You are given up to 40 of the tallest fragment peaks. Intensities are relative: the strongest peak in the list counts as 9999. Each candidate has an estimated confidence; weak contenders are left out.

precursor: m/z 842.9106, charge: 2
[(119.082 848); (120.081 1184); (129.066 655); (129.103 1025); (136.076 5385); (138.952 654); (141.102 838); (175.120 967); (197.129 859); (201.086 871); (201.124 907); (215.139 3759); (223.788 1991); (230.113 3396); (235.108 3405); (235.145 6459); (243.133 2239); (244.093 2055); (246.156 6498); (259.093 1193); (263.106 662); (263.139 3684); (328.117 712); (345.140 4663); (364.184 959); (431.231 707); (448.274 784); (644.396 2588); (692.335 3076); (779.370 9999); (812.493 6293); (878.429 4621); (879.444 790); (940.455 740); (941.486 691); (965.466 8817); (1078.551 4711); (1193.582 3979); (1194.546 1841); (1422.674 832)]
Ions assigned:
ion	m/z
y7	779.37
y9	965.47
y2	246.16
a2	235.15
immonium Y	136.08
y10	1078.55
int. TQD	345.14
y8	878.43
y11	1193.58
b2	263.14
int. AY	235.11
int. TQ	230.11
y6	692.34
int. QD	244.09
y1	175.12
b3	364.18
int. VT	201.12
y13	1422.67
Candidate: YVTQDLSVSPAYDAR [confident]
PTMs: none | Elemental formula: C74H113N19O26 | Theoretical neutral mass: 1683.8104 Da | Intensity explained: 70% | Backbone bonds with an ion: 10 of 14 | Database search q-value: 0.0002 | Source protein: 1,4-alpha-glucan-branching enzyme (BJF96_g6249, A0A2J8DY59) | Protein positions: 163-177 | Measured neutral mass: 1683.807 Da

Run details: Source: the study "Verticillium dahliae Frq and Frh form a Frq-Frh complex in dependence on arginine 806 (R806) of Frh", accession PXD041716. Sample: Verticillium dahliae JR2. Mycelia grown 2 days in simulated xylem medium in light; GFP-trap pull-down; chloroform-methanol extraction; trypsin digestion with RapiGest; StageTip cleanup; LC-MS/MS on Q Exactive HF (HCD); MaxQuant/Perseus label-free analysis. Conditions of this sample: strain: JR2; material: mycelium; medium: simulated xylem medium; time: 2 days; extract: GFP pull-down eluate. The peptides come from proteins digested with trypsin. The spectra were recorded on Q Exactive HF. Fragment m/z values are singly charged equivalents where a charge could be assigned, and as recorded otherwise.